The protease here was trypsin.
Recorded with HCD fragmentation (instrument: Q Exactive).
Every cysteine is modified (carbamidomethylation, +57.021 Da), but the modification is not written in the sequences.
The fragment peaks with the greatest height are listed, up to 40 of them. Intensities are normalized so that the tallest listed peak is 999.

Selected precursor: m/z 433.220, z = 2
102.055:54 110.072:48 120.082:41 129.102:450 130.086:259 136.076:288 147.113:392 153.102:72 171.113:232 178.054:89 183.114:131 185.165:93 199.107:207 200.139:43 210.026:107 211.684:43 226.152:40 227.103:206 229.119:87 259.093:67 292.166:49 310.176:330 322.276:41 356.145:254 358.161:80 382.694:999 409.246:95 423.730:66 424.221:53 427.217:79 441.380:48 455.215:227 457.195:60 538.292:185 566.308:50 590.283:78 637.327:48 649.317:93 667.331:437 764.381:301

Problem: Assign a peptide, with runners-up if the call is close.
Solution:
* TPEEVYK (confidence 0.99)

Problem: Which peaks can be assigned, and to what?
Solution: 102.055 -> immonium E; 129.102 -> y1-H2O; 130.086 -> y1-NH3; 136.076 -> immonium Y; 147.113 -> y1; 171.113 -> a2; 199.107 -> b2; 227.103 -> internal-PE; 229.119 -> internal-EV; 259.093 -> internal-EE; 292.166 -> y2-H2O; 310.176 -> y2; 356.145 -> internal-PEE; 358.161 -> internal-EEV; 382.694 -> y6++; 409.246 -> y3; 424.221 -> precursor-H2O++; 455.215 -> internal-PEEV; 457.195 -> b4; 538.292 -> y4; 649.317 -> y5-H2O; 667.331 -> y5; 764.381 -> y6

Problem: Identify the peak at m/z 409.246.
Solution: That peak, m/z 409.246, is y3: the last 3 residues (VYK), charge 1+.

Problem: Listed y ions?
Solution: y1, y2, y3, y4, y5 and y6.

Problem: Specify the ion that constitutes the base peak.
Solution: Ion: y6++. m/z: 382.694. Corresponds to the last 6 residues (PEEVYK), charge 2+.